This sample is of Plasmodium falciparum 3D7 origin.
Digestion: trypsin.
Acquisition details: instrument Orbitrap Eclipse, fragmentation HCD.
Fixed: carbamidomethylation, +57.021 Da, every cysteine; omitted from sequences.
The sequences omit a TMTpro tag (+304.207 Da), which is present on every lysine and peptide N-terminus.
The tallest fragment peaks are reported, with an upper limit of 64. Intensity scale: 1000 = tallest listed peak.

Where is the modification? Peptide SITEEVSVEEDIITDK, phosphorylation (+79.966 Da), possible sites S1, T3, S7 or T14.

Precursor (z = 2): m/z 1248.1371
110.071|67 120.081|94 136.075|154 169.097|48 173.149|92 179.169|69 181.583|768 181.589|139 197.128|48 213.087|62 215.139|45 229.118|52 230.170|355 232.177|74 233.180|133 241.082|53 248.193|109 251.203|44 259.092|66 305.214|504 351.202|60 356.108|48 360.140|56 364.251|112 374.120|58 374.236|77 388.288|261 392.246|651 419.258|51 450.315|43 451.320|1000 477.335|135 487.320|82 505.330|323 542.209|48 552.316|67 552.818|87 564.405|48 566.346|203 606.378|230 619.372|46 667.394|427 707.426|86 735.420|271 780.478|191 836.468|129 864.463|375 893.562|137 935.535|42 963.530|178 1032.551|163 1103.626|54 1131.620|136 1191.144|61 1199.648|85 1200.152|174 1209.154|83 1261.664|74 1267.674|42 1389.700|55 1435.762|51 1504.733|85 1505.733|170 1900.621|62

The site is S7, and the peptide is written SITEEVS(ph)VEEDIITDK. On the basis of b3 at 606.378, b4 at 735.420 and b5 at 864.463, the site that fits is S7, not T3. Checked against b1 at 392.246, b2 at 505.330 and b5 at 864.463: S7 fits, no fit for S1. The fragment evidence, y3 at 667.394, y4 at 780.478 and y5 at 893.562, agrees with S7 but not with T14.

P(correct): 0.99
Fragment matches:
- y1 +K, 451.320
- y2 +D, 566.346
- y3 +T, 667.394
- y4 +I, 780.478
- y5 +I, 893.562
- b1 +S, 392.246
- b2 +I, 505.330
- b3 +T, 606.378
- b4 +E, 735.420
- b5 +E, 864.463
- b6 +V, 963.530
- b2-H2O, 487.320
- b7-H3PO4, 1032.551
- b8-H3PO4, 1131.620
- b10-H3PO4, 1389.700
- b11-H3PO4, 1504.733
- a1, 364.251
- a2, 477.335
- a4, 707.426
- a5, 836.468
- a6, 935.535
- int IT-H2O, 197.128
- int IT, 215.139
- int EV, 229.118
- int EE-H2O, 241.082
- int EE, 259.092
- int EED-H2O, 356.108
- int TEE, 360.140
- int EED, 374.120
- tag ion, 305.214